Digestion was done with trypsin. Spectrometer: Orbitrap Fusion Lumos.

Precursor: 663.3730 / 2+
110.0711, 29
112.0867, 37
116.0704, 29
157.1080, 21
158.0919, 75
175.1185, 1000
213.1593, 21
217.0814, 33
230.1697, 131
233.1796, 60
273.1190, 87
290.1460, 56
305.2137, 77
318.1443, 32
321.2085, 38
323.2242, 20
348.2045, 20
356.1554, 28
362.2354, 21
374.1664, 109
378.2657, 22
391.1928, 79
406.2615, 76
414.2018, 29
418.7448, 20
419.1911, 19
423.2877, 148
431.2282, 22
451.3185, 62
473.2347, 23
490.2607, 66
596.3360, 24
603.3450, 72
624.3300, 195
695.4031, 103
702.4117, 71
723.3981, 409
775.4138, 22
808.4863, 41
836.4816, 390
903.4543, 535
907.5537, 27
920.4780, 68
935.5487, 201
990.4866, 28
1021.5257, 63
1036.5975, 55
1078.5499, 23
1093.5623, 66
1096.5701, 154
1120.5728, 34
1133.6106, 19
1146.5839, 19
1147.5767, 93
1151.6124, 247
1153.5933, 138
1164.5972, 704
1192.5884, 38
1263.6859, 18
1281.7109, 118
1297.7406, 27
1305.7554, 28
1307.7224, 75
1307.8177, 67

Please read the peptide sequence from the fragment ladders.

A precursor at m/z 663.3730 with charge 2+ means a neutral mass of 1324.731 Da.

y-ion series, C-terminus onward, starting at 19.018 (water plus a proton):
y1 175.1185: +156.1007 = R
y2 290.1460: +115.0275 = D
y3 391.1928: +101.0468 = T
y4 490.2607: +99.0679 = V
y5 603.3450: +113.0843 = L/I
y6 702.4117: +99.0667 = V
y? 920.4780: +218.0663 = a gap consistent with A + M(+15.99), or M + S
Step from the last y ion to MH+: 405.26 = T with the terminal +304.21

b ladder from the N-terminus, baseline proton = 1.007:
b1 406.2615: +405.2542 = T with the terminal +304.21
b? 624.3300: +218.0685 = a gap consistent with A + M(+15.99), or M + S
b? 723.3981: +99.0681 = V
b? 836.4816: +113.0835 = L/I
b? 935.5487: +99.0671 = V
b? 1036.5975: +101.0488 = T
Beyond the last b ion, up to the whole peptide (MH+, less water): 271.13 = a gap consistent with D + R

What the steps support is [TMTpro]-T[gap 218.0685]VLVTDR; they leave the rest open. Mass does not tell L from I, so L stands for either.

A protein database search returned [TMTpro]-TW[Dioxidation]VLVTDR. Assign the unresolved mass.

218.0685 Da is W[Dioxidation], whose residues add up to 218.069.
Calculated mass 1324.731 Da; observed 1324.731 Da.

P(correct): 90%
Labelled peaks: y(1) (175.12), y(2) (290.15), y(3) (391.19), y(4) (490.26), y(5) (603.35), y(6) (702.41), y(7) (920.48), b(1) (406.26), b(2) (624.33), b(3) (723.40), b(4) (836.48), b(5) (935.55), b(6) (1036.60), y(1)-H2O (157.11), y(1)-NH3 (158.09), y(2)-NH3 (273.12), y(3)-NH3 (374.17), y(4)-NH3 (473.23), y(7)-NH3 (903.45), b(7)-H2O (1133.61), a(1) (378.27), a(2) (596.34), a(3) (695.40), a(4) (808.49), a(5) (907.55), internal-VL (213.16), internal-TD (217.08), internal-W[Dioxidation]V (318.14), internal-W[Dioxidation]VL (431.23), imm R-NH3 (112.09), tag ion (305.21)